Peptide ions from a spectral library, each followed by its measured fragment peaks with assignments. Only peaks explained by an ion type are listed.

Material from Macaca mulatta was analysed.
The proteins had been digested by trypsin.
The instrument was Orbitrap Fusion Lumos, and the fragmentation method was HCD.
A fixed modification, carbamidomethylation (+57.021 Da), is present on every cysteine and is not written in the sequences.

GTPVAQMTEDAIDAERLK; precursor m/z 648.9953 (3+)
159.077 (16) [b2]
238.118 (10) [b3-18]
396.224 (16) [internal PVAQ]
515.773 (9) [y9^2]
527.262 (14) [internal PVAQM]
596.308 (75) [y16^3]
616.379 (28) [y5]
696.350 (27) [y12^2]
731.407 (91) [y6]
751.864 (22) [y13-17^2]
760.373 (17) [y13^2]
795.894 (100) [y14^2]
844.496 (20) [y7]
893.958 (53) [y16^2]
915.529 (13) [y8]
1030.546 (11) [y9]
1159.599 (14) [y10]
1260.637 (15) [y11]
1391.683 (18) [y12]
Chance of being right: 0.99